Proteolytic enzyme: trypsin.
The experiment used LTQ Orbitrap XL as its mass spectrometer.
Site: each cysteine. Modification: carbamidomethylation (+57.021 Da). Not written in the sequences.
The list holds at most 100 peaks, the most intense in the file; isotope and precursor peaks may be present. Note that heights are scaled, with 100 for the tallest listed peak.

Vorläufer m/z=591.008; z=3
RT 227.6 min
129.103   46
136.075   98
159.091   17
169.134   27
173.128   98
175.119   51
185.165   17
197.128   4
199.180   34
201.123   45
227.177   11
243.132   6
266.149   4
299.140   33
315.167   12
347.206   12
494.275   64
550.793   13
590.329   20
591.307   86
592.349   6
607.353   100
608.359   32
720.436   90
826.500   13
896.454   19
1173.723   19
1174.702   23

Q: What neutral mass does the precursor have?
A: Using (m/z − 1.00728) × 3, the mass is 1770.002 Da.

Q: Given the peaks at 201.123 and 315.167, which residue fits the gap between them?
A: Peak-to-peak difference 114.044; matches asparagine (N), residue mass 114.043.

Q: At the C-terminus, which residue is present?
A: Arginine (R).

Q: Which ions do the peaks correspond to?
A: 175.119 y1+ +R, 347.206 y3+ +TA, 494.275 y4+ +F, 607.353 y5+ +I, 720.436 y6+ +L, 201.123 b2+ +SI, 315.167 b3+ +N, 173.128 a2+, 169.134 VP-CO internal, 197.128 VP internal, 199.180 LI-CO internal, 227.177 LI internal, 608.359 y5+ iso1

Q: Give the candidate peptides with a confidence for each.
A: {"SINPSVPVSAVLIFTAR": "probable, 90%"}